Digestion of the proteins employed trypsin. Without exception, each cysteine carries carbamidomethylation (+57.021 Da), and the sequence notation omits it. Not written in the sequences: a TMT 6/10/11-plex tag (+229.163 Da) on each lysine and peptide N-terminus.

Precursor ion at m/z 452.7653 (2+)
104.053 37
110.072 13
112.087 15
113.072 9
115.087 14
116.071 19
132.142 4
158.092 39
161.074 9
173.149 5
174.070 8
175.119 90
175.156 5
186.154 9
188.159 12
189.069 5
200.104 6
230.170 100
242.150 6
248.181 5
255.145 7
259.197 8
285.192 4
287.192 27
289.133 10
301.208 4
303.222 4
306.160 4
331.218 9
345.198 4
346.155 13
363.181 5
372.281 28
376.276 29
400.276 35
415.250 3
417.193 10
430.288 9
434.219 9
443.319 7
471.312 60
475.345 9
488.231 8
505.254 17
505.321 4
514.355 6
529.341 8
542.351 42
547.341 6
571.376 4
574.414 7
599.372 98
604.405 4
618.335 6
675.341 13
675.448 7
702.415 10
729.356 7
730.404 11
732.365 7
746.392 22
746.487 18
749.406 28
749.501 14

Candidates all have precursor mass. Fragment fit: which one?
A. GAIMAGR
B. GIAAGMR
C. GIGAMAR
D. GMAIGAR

Option B: GIAAGMR. Matched b and y ions per candidate: 6 for A, 11 for B, 6 for C and 4 for D.

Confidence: secure
Labelled peaks: 104.053 (M immonium), 112.087 (R-17 immonium), 158.092 (y1-17), 161.074 (internal GM-28), 175.119 (y1), 189.069 (internal GM), 200.104 (internal AAG), 230.170 (intact tag), 259.197 (a1), 287.192 (b1), 289.133 (y2-17), 306.160 (y2), 346.155 (y3-17), 363.181 (y3), 372.281 (a2), 400.276 (b2), 417.193 (y4-17), 434.219 (y4), 443.319 (a3), 471.312 (b3), 488.231 (y5-17), 505.254 (y5), 514.355 (a4), 542.351 (b4), 571.376 (a5), 599.372 (b5), 618.335 (y6)